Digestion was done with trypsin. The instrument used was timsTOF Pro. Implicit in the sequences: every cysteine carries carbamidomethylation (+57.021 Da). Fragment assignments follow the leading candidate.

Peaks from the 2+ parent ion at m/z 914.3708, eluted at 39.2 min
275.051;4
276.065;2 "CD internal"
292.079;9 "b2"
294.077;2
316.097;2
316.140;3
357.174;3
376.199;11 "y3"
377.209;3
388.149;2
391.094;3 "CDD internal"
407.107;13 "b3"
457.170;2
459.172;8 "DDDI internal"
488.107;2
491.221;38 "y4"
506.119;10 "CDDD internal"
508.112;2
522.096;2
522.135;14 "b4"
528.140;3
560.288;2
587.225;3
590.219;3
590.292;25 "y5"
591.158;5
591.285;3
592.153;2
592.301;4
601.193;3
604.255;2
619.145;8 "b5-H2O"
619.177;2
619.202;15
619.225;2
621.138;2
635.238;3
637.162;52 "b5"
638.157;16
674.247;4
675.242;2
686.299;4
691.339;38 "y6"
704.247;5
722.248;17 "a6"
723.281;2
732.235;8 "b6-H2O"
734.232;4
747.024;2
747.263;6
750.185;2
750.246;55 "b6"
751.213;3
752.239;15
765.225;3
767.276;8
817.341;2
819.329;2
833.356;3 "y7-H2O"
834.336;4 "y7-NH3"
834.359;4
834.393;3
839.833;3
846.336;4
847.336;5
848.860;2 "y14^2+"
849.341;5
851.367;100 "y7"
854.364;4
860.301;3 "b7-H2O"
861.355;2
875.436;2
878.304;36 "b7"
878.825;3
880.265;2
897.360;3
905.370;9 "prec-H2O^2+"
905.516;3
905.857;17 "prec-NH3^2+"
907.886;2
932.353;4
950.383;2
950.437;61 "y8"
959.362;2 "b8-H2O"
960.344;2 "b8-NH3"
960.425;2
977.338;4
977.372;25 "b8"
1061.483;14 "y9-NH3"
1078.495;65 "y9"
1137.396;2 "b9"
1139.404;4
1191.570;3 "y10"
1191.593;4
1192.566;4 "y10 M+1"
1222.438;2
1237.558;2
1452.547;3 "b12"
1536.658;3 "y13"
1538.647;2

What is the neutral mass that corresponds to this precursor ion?
Mass (neutral) 1826.727 Da, computed as (m/z − 1.00728) × 2.

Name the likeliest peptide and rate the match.
MCDDDIQVCTVDNSR
Probability: 0.99
Next best: none

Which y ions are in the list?
y3, y4, y5, y6, y7, y8, y9, y10, y13 and y14.

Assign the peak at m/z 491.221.
What appears at m/z 491.221 is y4, namely the last 4 residues (DNSR), charge 1+.

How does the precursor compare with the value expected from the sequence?
Error in ppm: +2.0 (calculated m/z 914.3689).